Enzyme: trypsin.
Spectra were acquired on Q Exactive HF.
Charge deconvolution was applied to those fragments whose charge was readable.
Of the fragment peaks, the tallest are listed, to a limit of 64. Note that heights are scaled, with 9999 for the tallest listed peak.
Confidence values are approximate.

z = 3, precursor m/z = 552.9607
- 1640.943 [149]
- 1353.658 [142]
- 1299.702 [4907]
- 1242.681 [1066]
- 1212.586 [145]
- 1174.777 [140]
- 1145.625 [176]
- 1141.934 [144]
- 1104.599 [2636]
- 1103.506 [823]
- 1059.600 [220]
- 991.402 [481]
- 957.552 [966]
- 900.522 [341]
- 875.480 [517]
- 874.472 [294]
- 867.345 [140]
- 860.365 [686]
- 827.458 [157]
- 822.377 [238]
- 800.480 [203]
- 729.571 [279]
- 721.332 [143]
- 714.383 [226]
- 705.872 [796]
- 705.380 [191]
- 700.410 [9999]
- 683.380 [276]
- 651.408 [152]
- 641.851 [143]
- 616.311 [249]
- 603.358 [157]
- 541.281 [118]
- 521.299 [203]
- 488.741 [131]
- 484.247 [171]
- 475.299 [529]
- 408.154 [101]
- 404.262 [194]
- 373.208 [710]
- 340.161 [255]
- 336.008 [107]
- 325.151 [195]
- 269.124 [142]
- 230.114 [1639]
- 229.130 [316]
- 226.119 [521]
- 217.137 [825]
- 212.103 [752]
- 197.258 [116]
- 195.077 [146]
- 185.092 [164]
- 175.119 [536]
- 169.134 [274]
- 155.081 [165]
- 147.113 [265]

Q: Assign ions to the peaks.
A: 175.12 is y1, 404.26 is y3, 475.30 is y4, 603.36 is y5, 700.41 is y6, 900.52 is y8, 957.55 is y9, 1145.63 is y11, 1242.68 is y12, 1299.70 is y13, 714.38 is y14²⁺, 230.11 is b3, 683.38 is y6-NH3, 705.38 is y14-H2O²⁺, 705.87 is y14-NH3²⁺, 212.10 is b3-H2O, 340.16 is b4-H2O, 155.08 is internal-GP, 185.09 is internal-PS, 226.12 is internal-PQ

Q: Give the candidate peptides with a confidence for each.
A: GATQGPSTGTVPQATKR - 99%